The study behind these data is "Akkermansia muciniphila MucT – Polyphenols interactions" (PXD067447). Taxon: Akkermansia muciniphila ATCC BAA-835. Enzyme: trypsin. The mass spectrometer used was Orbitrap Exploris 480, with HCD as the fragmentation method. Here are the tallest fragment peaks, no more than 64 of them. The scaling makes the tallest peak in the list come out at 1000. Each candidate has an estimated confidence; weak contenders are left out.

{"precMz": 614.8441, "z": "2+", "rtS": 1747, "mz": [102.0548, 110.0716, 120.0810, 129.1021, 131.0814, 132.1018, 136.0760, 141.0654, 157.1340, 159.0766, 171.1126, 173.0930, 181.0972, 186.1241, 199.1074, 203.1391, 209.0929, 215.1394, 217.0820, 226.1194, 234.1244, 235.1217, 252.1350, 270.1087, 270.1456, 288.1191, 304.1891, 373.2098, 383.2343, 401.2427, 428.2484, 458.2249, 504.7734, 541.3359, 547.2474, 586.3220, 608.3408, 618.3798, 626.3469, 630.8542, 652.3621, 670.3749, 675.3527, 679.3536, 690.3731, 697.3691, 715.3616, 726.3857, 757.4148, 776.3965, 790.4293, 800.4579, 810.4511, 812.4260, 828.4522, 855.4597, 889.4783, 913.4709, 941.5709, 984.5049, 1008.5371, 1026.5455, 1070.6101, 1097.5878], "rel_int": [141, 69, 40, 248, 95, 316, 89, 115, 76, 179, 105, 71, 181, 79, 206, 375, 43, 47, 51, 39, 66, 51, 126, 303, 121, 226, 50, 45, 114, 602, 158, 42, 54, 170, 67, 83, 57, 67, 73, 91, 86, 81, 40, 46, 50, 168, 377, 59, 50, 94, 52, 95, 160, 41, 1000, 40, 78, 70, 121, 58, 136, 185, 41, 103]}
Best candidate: ASELGKEIPTAL
Certainty: confident
Mods: none; Formula: C54H93N13O19; Calculated monoisotopic mass: 1227.6711 Da; Matched intensity: 69%; Cleavages seen: 9 of 11; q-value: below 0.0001; Protein match: Acetolactate synthase (Amuc_1650, B2UM25); Organism: Akkermansia muciniphila; Precursor neutral mass: 1227.674 Da; Order not shown by the fragments: A1-S2, L4-G5
Annotation: {"imm E": 102.05, "a2": 131.08, "y1": 132.10, "b2-H2O": 141.07, "b2": 159.08, "int. LG": 171.11, "int. TA": 173.09, "int. PT-H2O": 181.10, "int. GK": 186.12, "int. PT": 199.11, "y2": 203.14, "int. SE": 217.08, "int. PTA-H2O": 252.14, "b3-H2O": 270.11, "int. PTA": 270.15, "b3": 288.12, "y3": 304.19, "y4-H2O": 383.23, "y4": 401.24, "int. ELGK": 428.25, "b5": 458.22, "b10-H2O²⁺": 504.77, "b6": 586.32, "b7": 715.36, "b8": 828.45, "y9": 941.57, "b10-H2O": 1008.54, "b10": 1026.55, "y10": 1070.61, "b11": 1097.59}